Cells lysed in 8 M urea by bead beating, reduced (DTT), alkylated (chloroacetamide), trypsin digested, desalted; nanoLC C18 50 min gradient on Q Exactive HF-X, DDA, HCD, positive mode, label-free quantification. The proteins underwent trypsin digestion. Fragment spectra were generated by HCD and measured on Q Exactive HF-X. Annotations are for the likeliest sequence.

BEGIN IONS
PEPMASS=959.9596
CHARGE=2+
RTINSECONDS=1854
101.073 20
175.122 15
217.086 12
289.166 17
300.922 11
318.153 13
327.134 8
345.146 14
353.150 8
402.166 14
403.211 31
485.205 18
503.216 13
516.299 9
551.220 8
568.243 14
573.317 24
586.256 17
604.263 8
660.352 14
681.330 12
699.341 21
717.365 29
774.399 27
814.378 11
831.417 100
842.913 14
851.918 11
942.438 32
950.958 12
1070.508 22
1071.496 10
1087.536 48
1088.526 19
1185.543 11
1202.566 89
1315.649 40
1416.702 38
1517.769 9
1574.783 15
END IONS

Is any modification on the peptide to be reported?
None to report.

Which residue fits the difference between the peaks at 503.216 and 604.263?
The distance between the peaks is 101.047, which fits the residue mass of threonine (T), 101.048.

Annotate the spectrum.
y1 at 175.122 | y2 at 289.166 | y3 at 403.211 | y4 at 516.299 | y5 at 573.317 | y6 at 660.352 | y7 at 717.365 | y8 at 774.399 | y9 at 831.417 | y11 at 1087.536 | y12 at 1202.566 | y13 at 1315.649 | y14 at 1416.702 | y15 at 1517.769 | y16 at 1574.783 | y17 2+ at 851.918 | b2 at 217.086 | b3 at 345.146 | b4 at 402.166 | b5 at 503.216 | b6 at 604.263 | y11-NH3 at 1070.508 | y12-NH3 at 1185.543 | y17-H2O 2+ at 842.913 | b3-H2O at 327.134 | b5-H2O at 485.205 | b6-H2O at 586.256 | b7-H2O at 699.341 | b8-H2O at 814.378 | b9-H2O at 942.438 | precursor-H2O 2+ at 950.958 | immonium Q at 101.073

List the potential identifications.
TDQGTTLDQQGGGSGLNNR
Confidence in the match: 0.99
Could also be: nothing close

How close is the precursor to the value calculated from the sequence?
m/z calculated: 959.9461. Resulting error: +14.1 ppm.

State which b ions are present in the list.
b2, b3, b4, b5 and b6.

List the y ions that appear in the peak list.
y1, y2, y3, y4, y5, y6, y7, y8, y9, y11, y12, y13, y14, y15, y16 and y17.